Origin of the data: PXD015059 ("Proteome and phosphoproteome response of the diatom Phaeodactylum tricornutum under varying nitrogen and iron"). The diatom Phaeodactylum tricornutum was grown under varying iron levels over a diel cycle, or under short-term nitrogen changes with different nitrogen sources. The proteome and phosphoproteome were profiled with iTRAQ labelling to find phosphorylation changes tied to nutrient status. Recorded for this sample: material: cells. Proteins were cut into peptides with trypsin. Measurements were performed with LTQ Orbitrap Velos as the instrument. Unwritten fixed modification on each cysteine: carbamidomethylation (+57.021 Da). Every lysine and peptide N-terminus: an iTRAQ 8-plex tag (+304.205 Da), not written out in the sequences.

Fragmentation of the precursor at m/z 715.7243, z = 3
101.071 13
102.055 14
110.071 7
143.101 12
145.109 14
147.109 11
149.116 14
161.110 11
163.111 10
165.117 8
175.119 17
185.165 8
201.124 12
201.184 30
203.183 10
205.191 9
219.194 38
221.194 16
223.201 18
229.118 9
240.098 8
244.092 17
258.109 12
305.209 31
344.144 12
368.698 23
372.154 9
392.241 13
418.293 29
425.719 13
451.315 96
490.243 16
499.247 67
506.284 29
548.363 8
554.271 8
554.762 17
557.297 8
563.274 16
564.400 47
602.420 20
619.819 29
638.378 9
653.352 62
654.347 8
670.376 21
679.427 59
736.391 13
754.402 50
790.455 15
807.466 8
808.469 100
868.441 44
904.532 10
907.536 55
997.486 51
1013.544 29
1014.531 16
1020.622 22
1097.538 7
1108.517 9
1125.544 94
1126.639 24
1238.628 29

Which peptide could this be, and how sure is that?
{"SNFTNEQLVEN(+0.98)LK": "confident"}

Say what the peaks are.
808.47  y4
451.32  y1
1125.54  b7
653.35  b3
679.43  y3
907.54  y5
997.49  b6
754.40  b4
564.40  y2
868.44  b5
305.21  tag ion
1238.63  b8
506.28  b2
1020.62  y6
244.09  NE internal
790.46  y4-H2O
102.06  imm(E)
736.39  b4-H2O
101.07  imm(Q)
392.24  b1
344.14  VEN(+0.98) internal
201.12  VE-CO internal
258.11  EQ internal
229.12  VE internal
1108.52  b7-NH3
240.10  EQ-H2O internal

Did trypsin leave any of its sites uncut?
Zero.

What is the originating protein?
Large ribosomal subunit protein uL1c (rpl1, A0T0C1), residues 178 to 190.

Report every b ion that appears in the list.
b1, b2, b3, b4, b5, b6, b7 and b8.